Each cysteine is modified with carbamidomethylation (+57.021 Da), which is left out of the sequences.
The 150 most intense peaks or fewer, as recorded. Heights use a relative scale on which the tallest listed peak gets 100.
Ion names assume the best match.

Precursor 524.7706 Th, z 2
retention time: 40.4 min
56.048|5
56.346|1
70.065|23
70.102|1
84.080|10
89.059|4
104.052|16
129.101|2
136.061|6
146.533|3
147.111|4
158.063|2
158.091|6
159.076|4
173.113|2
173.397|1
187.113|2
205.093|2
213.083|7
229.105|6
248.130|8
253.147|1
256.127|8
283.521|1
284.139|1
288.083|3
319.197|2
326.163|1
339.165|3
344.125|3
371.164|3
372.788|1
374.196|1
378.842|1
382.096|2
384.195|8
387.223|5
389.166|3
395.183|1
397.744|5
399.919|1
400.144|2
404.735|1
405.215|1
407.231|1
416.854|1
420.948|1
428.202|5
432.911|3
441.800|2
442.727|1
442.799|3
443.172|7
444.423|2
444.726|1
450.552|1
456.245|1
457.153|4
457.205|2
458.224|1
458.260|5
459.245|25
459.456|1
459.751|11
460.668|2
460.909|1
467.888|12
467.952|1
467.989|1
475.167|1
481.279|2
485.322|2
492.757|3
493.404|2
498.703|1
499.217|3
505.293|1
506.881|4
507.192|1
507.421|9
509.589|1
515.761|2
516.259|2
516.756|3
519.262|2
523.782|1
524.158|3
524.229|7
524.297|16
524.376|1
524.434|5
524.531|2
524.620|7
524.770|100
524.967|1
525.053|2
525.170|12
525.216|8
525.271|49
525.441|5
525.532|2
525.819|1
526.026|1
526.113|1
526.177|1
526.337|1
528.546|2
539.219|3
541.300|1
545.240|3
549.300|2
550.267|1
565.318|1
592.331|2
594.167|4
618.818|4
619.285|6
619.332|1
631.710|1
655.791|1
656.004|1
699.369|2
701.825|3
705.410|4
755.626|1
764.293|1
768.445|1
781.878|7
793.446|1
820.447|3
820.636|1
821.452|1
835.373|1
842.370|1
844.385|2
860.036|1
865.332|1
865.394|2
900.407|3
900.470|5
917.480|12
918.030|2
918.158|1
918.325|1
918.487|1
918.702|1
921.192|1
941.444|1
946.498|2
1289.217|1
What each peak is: y1 (147.111), y3 (319.197), y5 (505.293), y5++ (253.147), y6 (592.331), y7 (705.410), y8 (820.447), y9 (917.480), y9++ (459.245), b2 (229.105), b3 (344.125), b4 (457.205), y1-H2O (129.101), y9-NH3 (900.470), p-H2O++ (515.761), p-NH3++ (516.259), p++ (524.770), internal ISSV (387.223), immonium P (70.065), immonium K-NH3 (84.080), immonium M (104.052), y9++ 13C (459.751), y8 13C (821.452)
Proposed peptide: MPDISSVTAK
Conf.: secure, 99%
Modified residues: none
Molecular formula: C44H77N11O16S
Calculated monoisotopic mass: 1047.5270 Da
Precursor mass error: -0.4 ppm
Explained intensity: 39%
Backbone bonds with an ion: 7 of 9
Measured neutral mass: 1047.527 Da
Stretches of unproven order: S6-V7, T8-A9

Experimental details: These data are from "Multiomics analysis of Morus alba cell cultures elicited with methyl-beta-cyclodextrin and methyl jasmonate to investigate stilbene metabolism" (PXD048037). Taxon: Morus alba. The protein sample was treated with trypsin for digestion. Acquisition details: instrument 6550 iFunnel Q-TOF LC/MS, fragmentation CID.